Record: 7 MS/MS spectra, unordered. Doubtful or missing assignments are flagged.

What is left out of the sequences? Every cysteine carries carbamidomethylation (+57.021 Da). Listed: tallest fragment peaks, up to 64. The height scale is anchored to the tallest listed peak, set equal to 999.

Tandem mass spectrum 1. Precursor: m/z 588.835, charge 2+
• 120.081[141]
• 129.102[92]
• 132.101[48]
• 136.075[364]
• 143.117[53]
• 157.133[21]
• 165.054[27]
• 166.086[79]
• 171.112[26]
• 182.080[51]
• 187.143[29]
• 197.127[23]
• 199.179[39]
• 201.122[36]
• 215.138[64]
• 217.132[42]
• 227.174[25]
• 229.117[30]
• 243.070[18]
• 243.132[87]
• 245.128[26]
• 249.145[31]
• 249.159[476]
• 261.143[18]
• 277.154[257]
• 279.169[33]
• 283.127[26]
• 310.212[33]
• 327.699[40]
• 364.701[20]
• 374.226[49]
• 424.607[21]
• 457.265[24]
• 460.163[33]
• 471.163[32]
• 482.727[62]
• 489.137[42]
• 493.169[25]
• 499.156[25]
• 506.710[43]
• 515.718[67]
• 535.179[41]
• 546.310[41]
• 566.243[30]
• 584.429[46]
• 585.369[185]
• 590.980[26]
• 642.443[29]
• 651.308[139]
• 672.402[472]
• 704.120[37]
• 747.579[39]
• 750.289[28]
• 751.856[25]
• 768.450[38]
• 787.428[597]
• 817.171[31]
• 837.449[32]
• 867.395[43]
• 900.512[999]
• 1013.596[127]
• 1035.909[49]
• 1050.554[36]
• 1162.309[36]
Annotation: y1 (132.10); imm Y (136.08); int LL-CO (199.18); int SL (201.12); int LL (227.17); int LD (229.12); a2 (249.16); b2 (277.15); y6-H2O++ (327.70); y5 (585.37); y6 (672.40); y7 (787.43); y8 (900.51); y9 (1013.60)
Proposed sequence: YLLDSPSLRL (98%)
Chemical formula: C54H89N13O16 | Bond coverage: 6 of 9

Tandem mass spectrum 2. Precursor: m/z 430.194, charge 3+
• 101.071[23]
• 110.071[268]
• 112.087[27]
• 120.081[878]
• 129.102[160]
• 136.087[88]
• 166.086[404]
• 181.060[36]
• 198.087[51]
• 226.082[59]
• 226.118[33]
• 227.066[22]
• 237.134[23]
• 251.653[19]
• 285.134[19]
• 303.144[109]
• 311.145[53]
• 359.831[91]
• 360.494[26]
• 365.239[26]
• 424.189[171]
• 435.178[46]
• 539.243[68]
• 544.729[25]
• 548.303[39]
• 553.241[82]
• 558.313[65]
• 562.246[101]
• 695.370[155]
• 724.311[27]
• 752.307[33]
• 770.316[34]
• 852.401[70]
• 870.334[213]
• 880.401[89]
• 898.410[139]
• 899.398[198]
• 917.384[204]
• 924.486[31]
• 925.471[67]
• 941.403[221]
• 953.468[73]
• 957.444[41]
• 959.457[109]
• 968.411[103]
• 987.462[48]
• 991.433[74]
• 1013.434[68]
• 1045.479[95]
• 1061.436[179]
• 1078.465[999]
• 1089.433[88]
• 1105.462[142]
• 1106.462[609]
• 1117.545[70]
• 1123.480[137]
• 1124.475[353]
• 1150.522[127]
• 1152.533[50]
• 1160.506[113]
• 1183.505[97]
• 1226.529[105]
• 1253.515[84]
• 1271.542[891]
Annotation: -
Proposed sequence: none found

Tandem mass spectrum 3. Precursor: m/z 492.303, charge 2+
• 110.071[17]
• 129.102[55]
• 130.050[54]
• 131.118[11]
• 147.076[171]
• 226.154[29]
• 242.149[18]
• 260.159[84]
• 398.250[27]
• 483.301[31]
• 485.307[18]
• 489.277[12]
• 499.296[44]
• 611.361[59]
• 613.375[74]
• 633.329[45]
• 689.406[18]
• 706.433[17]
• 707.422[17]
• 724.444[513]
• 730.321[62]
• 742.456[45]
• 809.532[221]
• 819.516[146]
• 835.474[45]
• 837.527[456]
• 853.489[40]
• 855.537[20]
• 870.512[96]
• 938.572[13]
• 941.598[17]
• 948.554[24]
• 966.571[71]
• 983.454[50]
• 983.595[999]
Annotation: y1-NH3 (130.05); y1 (147.08); int PK (226.15); b2 (242.15); y2 (260.16); b3 (398.25); precursor-H2O++ (483.30); y4 (485.31); b4 (499.30); b6-H2O (706.43); b6-NH3 (707.42); b6 (724.44); y6 (742.46); a7 (809.53); b7-H2O (819.52); b7 (837.53); y7-NH3 (853.49); y7 (870.51); precursor (983.60)
Proposed sequence: IQRTPKIQ (95%)
Chemical formula: C43H78N14O12 | Bond coverage: 6 of 7

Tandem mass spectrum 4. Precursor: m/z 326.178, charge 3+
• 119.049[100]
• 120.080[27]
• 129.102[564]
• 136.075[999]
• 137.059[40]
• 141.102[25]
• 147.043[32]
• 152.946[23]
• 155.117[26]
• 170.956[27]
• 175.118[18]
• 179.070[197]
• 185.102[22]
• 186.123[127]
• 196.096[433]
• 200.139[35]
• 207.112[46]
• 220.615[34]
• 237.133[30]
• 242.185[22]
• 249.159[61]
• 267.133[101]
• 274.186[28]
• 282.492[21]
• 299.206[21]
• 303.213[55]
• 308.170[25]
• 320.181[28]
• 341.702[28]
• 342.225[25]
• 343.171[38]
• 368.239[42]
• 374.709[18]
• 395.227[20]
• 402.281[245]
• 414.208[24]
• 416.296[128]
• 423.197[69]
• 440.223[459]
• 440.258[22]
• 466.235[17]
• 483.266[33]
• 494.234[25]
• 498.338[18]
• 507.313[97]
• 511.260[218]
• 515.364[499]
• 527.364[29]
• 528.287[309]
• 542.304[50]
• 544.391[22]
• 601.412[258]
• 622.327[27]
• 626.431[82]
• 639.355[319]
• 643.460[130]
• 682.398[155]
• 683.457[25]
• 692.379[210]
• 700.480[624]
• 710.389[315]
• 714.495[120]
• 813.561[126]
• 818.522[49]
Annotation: -
Proposed sequence: no confident match

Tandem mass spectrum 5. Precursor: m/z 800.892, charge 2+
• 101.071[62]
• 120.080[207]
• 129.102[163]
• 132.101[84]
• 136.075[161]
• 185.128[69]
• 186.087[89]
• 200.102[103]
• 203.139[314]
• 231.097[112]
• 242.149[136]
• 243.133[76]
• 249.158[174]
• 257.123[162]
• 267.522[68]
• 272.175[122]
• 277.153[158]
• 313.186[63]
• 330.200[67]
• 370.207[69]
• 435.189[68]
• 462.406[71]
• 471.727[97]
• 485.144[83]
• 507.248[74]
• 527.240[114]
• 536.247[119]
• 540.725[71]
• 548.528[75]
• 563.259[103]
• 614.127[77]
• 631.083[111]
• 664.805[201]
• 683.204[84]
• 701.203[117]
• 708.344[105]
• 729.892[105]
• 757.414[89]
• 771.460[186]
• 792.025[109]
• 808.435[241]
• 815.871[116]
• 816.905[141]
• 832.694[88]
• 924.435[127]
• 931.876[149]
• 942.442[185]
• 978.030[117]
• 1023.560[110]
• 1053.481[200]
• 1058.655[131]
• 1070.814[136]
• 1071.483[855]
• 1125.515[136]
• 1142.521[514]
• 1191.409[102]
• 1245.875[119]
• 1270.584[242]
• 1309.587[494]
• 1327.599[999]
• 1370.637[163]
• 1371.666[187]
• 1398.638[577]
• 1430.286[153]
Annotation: imm Q (101.07); imm F (120.08); y2-H2O (185.13); int QG (186.09); int AQ (200.10); y2 (203.14); int GAL (242.15); int AQG (257.12); y4-H2O (313.19); int QGAL (370.21); int ASFE (435.19); b8++ (471.73); b9-H2O++ (527.24); b9++ (536.25); b6 (708.34); b8-H2O (924.44); b8 (942.44); b9-H2O (1053.48); b9 (1071.48); b10 (1142.52); b11 (1270.58); b12-H2O (1309.59); b12 (1327.60); a13 (1370.64); b13 (1398.64)
Proposed sequence: EFGRFASFEAQGALA (98%)
Chemical formula: C73H105N19O22 | Bond coverage: 7 of 14

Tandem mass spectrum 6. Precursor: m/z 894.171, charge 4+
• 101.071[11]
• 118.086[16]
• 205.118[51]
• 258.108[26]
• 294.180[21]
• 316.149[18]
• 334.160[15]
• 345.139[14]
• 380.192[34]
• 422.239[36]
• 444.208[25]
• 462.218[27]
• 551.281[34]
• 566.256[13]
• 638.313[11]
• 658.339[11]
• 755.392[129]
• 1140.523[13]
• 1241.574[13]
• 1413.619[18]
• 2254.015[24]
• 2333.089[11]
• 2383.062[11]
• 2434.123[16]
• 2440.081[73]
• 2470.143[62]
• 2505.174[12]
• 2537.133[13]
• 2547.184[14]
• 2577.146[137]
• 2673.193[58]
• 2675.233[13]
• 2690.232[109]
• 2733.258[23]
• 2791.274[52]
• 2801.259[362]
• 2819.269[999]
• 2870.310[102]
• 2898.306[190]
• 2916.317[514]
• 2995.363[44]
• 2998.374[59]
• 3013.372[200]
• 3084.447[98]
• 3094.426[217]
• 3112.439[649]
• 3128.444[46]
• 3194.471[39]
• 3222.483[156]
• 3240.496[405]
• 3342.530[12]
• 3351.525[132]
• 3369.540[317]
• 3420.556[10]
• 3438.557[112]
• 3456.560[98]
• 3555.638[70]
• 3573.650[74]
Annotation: -
Proposed sequence: no reliable match

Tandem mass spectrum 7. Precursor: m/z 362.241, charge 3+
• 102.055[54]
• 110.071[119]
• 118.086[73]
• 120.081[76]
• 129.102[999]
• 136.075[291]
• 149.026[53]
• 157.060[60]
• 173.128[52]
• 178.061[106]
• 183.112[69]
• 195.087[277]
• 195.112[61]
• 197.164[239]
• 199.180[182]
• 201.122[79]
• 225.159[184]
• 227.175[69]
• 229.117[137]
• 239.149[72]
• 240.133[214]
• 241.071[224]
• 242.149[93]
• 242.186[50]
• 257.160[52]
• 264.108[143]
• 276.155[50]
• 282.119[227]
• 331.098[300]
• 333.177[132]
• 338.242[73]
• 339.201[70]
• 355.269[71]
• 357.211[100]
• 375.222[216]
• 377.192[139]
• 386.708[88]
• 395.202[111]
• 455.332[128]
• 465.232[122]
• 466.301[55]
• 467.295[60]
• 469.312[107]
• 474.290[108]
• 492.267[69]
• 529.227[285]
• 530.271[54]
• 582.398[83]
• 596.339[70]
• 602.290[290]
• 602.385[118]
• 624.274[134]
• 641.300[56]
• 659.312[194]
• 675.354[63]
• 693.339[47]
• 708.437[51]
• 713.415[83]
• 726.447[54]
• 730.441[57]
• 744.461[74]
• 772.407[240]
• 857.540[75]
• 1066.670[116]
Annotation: imm E (102.06); y1 (118.09); b2-H2O (239.15); b2-NH3 (240.13); b2 (257.16); b3-NH3 (339.20); y3-H2O (357.21); y3 (375.22); b4 (469.31); b5 (582.40)
Proposed sequence: KQVILKEKV (85%)
Chemical formula: C50H93N13O13 | Bond coverage: 5 of 8

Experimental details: PMA-differentiated THP-1 cells infected with BCG-GFP; lysis, immunoprecipitation with W6/32 (HLA class I), acid elution, RP-HPLC cleanup into two pooled fractions (odd/even); nanoLC-MS/MS on Orbitrap Fusion Lumos, HCD, searched with no enzyme specificity. The samples were not digested with a protease. For these measurements the instrument was Orbitrap Fusion Lumos.